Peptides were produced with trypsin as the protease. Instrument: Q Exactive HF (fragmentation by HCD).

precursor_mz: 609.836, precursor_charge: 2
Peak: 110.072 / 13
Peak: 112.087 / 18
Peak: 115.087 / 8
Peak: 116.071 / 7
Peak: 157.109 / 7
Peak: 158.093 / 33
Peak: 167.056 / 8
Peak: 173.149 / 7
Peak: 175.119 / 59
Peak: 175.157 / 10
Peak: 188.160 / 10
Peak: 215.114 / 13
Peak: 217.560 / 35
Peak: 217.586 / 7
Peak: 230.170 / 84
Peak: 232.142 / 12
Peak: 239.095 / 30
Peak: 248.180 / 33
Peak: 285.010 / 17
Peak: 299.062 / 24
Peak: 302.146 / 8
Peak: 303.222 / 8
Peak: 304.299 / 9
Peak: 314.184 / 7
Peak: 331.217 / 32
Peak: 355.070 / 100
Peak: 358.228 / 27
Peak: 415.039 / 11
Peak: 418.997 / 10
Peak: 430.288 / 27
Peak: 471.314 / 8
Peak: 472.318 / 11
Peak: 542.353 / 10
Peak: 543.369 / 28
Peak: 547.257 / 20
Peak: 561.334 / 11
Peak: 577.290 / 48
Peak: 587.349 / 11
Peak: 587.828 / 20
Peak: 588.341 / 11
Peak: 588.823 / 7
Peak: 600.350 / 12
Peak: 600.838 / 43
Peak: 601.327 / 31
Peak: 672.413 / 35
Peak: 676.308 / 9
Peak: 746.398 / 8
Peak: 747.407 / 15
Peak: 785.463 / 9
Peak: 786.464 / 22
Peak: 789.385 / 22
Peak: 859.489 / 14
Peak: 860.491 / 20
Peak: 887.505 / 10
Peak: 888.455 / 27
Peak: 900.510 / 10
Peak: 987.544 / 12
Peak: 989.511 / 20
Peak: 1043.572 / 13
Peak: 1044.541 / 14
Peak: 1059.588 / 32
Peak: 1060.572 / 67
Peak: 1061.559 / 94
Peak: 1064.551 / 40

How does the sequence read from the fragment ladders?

Charge 2+ and m/z 609.836 put the neutral mass of the precursor at 1217.657 Da.

The y series is read from the C-terminus and starts from water plus a proton (19.018):
y1 175.119: +156.101 = R
y2 232.142: +57.023 = G
y? 547.257: +315.115 = a mass that would fit E + W
y? 676.308: +129.051 = E
y? 789.385: +113.077 = L/I
y? 888.455: +99.070 = V
Gap from the last y ion to MH+: 330.21 = T with the terminal +229.16

Reading the b ions from the N-terminus, with a proton (1.007) as the start:
b1 331.217: +330.210 = T with the terminal +229.16
b2 430.288: +99.071 = V
b3 543.369: +113.081 = L/I
b4 672.413: +129.044 = E
b5 786.464: +114.051 = N
b6 900.510: +114.046 = N
b7 987.544: +87.034 = S
Step from the final b ion to the whole peptide (MH+ - H2O): 213.11 = a mass that would fit G + R, or N + V

This spectrum was matched to [TMT6plex]-TVLENNSGR, which has a computed mass of 1217.657 Da. These steps cannot tell L from I.

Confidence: 99%
Peaks accounted for: whole tag = 230.170; y1 = 175.119; precursor-H2O++ = 600.838; b4 = 672.413; y1-NH3 = 158.093; b1 = 331.217; precursor-NH3++ = 601.327; b3 = 543.369; y8 = 888.455; b2 = 430.288; y7 = 789.385; b5 = 786.464; y5 = 547.257; imm(R-NH3) = 112.087; b8 = 1044.541; y2-NH3 = 215.114; y2 = 232.142; b7 = 987.544; b6 = 900.510; y6 = 676.308; y3-NH3 = 302.146; a1 = 303.222; y1-H2O = 157.109